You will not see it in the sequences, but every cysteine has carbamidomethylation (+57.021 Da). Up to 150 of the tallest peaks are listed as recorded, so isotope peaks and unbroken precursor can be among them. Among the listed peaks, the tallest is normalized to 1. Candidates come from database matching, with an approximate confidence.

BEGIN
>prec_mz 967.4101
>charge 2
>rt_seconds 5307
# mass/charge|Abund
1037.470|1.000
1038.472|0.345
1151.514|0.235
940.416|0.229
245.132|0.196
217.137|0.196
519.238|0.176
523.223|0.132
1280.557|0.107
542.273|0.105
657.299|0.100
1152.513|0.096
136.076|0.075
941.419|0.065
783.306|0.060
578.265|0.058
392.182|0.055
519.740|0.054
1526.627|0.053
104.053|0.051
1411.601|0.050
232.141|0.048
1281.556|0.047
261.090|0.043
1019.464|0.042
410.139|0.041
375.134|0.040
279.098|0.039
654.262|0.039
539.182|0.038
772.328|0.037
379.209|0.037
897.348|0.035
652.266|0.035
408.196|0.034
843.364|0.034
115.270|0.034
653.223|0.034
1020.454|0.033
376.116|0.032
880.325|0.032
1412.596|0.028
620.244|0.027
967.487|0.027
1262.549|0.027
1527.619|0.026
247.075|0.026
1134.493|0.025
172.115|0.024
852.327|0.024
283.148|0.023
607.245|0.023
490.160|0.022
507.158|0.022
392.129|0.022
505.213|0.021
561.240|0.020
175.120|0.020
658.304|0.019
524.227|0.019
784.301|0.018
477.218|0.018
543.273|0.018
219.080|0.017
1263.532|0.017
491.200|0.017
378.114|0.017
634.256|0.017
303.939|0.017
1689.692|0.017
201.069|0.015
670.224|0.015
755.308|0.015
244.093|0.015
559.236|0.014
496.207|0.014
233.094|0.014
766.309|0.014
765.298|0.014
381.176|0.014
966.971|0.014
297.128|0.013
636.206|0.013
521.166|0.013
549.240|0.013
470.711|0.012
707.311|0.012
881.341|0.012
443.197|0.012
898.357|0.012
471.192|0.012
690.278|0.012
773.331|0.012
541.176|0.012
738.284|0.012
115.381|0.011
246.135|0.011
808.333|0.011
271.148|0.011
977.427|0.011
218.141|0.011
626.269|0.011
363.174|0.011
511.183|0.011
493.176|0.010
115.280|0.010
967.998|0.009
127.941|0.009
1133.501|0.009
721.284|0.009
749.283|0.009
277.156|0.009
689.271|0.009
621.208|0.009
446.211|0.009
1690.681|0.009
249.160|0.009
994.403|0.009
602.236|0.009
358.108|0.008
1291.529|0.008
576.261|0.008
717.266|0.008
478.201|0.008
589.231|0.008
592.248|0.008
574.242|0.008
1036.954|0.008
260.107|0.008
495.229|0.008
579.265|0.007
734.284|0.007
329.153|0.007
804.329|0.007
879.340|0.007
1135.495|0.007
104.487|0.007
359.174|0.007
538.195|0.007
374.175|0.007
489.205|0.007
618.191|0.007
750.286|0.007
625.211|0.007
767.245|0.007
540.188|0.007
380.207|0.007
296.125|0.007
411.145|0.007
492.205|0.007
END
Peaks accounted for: 1037.470 (y9) | 1038.472 (y9 isotope) | 1151.514 (y10) | 940.416 (y8) | 245.132 (b2) | 217.137 (a2) | 519.238 (y9^2) | 523.223 (b4) | 1280.557 (y11) | 542.273 (y4) | 657.299 (y5) | 1152.513 (y10 isotope) | 136.076 (Y immonium) | 941.419 (y8 isotope) | 783.306 (b6) | 392.182 (int LYD) | 519.740 (y9^2 isotope) | 1526.627 (y13) | 104.053 (M immonium) | 1411.601 (y12) | 232.141 (y2) | 1281.556 (y11 isotope) | 261.090 (int ME) | 1019.464 (y9-H2O) | 410.139 (int YDM) | 375.134 (int MEN) | 279.098 (int YD) | 654.262 (b5) | 539.182 (int YDME) | 772.328 (y6) | 379.209 (y3) | 897.348 (b7) | 408.196 (b3) | 843.364 (y7) | 376.116 (int DME) | 880.325 (b7-NH3) | 1412.596 (y12 isotope) | 1262.549 (y11-H2O) | 1527.619 (y13 isotope) | 247.075 (int DM) | 1134.493 (y10-NH3) | 490.160 (int DMEN) | 505.213 (b4-H2O) | 175.120 (y1) | 658.304 (y5 isotope) | 524.227 (b4 isotope) | 543.273 (y4 isotope) | 219.080 (int DM-CO) | 1263.532 (y11-NH3) | 1689.692 (y14) | 755.308 (a6) | 244.093 (int EN) | 496.207 (int PPADD) | 233.094 (int ME-CO) | 765.298 (b6-H2O) | 381.176 (int PPAD) | 470.711 (y8^2) | 898.357 (b7 isotope) | 773.331 (y6 isotope) | 246.135 (b2 isotope) | 218.141 (a2 isotope) | 626.269 (a5) | 1133.501 (y10-H2O) | 277.156 (int LY) | 1690.681 (y14 isotope) | 249.160 (int LY-CO) | 994.403 (b8) | 358.108 (int DME-H2O) | 576.261 (y10^2) | 495.229 (a4) | 879.340 (b7-H2O) | 1135.495 (y10-NH3 isotope) | 540.188 (int YDME isotope) | 411.145 (int YDM isotope)
Interpretation: MLYDMENPPADDYFGR [99%]
Formula: C85H120N20O28S2
Precursor mass error: +1.8 ppm
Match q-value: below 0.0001
Protein match: Lipoma-preferred partner homolog (Lpp, Q8BFW7)
Protein positions: 401-416
Organism: Mus musculus
Observed mass: 1932.806 Da

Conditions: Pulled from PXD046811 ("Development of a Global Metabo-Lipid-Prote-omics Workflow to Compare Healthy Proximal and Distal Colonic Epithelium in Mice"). The sample was taken from Mus musculus. Conditions of this sample: genotype: wild type; health: healthy. Peptides were produced with trypsin as the protease. MS/MS on Q Exactive HF-X, fragmentation by HCD.